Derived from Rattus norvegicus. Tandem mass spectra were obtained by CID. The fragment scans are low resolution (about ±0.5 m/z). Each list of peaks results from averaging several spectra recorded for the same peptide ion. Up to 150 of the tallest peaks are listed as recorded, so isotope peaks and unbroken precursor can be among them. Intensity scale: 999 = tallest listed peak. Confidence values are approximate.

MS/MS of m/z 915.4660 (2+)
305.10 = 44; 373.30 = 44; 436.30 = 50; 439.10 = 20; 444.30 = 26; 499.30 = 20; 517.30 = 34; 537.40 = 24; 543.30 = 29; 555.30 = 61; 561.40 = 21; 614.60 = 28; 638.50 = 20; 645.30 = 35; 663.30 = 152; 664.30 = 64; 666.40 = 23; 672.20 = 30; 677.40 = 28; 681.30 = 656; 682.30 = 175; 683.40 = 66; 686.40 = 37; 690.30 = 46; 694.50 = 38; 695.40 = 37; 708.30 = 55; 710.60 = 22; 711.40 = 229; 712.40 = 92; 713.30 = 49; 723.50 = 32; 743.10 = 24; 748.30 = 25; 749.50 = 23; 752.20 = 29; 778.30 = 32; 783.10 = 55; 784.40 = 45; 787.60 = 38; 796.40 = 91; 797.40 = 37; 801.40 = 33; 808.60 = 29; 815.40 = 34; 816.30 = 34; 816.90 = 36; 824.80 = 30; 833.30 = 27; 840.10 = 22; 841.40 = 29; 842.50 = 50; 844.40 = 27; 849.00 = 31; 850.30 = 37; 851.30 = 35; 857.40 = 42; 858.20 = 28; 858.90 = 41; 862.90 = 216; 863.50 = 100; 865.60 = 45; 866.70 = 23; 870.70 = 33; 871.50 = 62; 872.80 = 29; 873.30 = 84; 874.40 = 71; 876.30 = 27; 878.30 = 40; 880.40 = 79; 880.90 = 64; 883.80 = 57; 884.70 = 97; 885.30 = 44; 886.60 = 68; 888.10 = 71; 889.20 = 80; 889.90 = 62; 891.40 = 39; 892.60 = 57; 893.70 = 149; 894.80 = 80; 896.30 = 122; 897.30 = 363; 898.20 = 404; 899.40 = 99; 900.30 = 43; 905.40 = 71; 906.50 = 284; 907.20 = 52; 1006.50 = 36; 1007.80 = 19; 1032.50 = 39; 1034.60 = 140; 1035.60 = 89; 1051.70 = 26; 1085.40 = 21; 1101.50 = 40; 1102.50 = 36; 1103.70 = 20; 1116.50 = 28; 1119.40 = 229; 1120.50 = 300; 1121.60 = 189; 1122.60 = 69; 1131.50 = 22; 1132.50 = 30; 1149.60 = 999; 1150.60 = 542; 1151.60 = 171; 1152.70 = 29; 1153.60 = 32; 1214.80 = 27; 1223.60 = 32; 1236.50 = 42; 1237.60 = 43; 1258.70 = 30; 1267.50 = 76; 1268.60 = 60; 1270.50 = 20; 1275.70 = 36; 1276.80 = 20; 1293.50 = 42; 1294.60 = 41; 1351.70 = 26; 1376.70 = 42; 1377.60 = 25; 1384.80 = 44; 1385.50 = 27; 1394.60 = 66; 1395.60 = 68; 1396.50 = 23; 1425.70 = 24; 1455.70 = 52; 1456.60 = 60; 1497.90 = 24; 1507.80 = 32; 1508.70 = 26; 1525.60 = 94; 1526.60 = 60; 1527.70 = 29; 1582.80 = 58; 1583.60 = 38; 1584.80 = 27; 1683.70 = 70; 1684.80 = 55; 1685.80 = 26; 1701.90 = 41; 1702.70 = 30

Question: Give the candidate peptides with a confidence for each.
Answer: {"C(+39.99)LANLRPLLDSGTMGTK": "99%"}

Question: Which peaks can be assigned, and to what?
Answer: [(305.10, "y3"), (436.30, "y4"), (555.30, "b5"), (663.30, "y7-H2O"), (681.30, "y7"), (682.30, "y7 iso1"), (711.40, "b6"), (712.40, "b6 iso1"), (778.30, "y8-H2O"), (796.40, "y8"), (797.40, "y8 iso1"), (891.40, "y9-H2O"), (906.50, "parent-H2O(2+)"), (1034.60, "b9"), (1035.60, "b9 iso1"), (1119.40, "y11"), (1149.60, "b10"), (1150.60, "b10 iso1"), (1376.70, "b13-H2O"), (1507.80, "b14-H2O"), (1525.60, "b14"), (1526.60, "b14 iso1"), (1582.80, "b15")]

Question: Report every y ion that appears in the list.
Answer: y3, y4, y7, y8 and y11.

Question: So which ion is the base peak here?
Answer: That peak, m/z 1149.60, is b10: the first 10 residues (CLANLRPLLD), charge 1+.